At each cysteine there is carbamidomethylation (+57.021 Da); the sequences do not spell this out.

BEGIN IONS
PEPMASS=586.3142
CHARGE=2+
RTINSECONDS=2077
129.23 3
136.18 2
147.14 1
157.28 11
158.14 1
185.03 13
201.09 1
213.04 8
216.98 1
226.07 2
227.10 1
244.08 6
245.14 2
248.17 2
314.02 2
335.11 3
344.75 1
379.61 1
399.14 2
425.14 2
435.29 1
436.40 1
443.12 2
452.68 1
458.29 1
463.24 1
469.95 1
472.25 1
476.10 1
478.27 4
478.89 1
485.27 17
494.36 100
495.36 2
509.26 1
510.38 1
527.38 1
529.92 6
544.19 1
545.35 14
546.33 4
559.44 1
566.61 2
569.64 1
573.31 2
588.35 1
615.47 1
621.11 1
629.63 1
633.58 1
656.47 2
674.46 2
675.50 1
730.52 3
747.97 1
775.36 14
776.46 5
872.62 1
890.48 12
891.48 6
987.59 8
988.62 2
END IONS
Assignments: 248.17 [y2 +TK], 335.11 [y3 +S], 545.35 [y5 +PL], 674.46 [y6 +E], 775.36 [y7 +T], 890.48 [y8 +D], 987.59 [y9 +P], 494.36 [y9²⁺], 529.92 [y10²⁺ +A], 185.03 [b2 +IA], 129.23 [y1-H2O], 485.27 [y9-H2O²⁺], 157.28 [a2], 546.33 [y5 M+1], 675.50 [y6 M+1], 776.46 [y7 M+1], 891.48 [y8 M+1], 988.62 [y9 M+1]
Proposed peptide: IAPDTEPLSTK
Certainty: near certain
Modifications: none | Elemental formula: C51H86N12O19 | Calculated mass: 1170.6132 Da | Error: +0.5 ppm | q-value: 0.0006 | Precursor neutral mass: 1170.614 Da | Order taken from the database: P7-L8, T10-K11

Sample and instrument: The sample originates from Methylorubrum extorquens PA1. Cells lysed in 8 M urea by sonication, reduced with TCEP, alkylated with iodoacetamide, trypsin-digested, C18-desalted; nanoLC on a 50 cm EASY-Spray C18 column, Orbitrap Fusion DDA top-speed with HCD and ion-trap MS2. Experimental condition: strain: PA1; material: bacterial cells. Peptides were produced with trypsin as the protease. Acquisition: HCD on Orbitrap Fusion. Fragment masses are of low resolution, good to about 0.5 m/z.